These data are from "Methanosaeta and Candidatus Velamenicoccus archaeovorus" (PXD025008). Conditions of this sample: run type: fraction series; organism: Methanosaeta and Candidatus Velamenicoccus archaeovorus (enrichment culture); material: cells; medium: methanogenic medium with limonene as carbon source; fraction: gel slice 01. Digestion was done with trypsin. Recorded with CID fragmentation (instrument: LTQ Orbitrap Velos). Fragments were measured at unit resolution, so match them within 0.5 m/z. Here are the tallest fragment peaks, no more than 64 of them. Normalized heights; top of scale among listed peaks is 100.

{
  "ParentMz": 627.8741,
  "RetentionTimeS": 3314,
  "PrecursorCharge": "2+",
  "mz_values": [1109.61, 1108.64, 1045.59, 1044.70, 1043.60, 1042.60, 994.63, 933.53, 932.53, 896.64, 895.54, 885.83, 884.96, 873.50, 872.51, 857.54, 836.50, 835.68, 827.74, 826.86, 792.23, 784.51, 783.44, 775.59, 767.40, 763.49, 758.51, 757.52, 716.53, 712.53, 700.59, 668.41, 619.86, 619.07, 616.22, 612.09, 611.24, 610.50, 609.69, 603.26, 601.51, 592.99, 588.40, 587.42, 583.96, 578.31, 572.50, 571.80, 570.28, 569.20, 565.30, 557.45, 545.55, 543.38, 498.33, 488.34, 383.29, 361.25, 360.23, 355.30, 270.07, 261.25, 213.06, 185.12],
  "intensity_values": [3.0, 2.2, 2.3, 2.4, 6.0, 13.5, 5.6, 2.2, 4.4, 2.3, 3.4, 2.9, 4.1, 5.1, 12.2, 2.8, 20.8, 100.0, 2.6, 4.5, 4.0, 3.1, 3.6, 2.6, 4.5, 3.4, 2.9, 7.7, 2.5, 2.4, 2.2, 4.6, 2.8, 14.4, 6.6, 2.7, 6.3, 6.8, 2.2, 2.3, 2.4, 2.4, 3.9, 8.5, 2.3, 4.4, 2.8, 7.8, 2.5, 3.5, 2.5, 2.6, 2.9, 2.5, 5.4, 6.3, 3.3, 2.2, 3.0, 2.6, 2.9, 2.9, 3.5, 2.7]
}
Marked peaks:
y2 261.25
y3 360.23
y4 488.34
y5 587.42
y7 757.52
y8 872.51
y10 1042.60
b4 383.29
b5 498.33
b7 668.41
b9 895.54
b10 994.63
b11 1108.64
a2 185.12
a4 355.30
p-H2O++ 619.07
y5 isotope 588.40
y7 isotope 758.51
y8 isotope 873.50
b9 isotope 896.64
y10 isotope 1043.60
Candidate sequences:
1) VLGLDGIVQVNK: near certain
Modified residues: none
Error: -0.5 ppm
Cleavages seen: 8 of 11
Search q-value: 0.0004
Neutral mass: 1253.734 Da
Residues the ladder does not order: V1-L2, G3-L4, G6-I7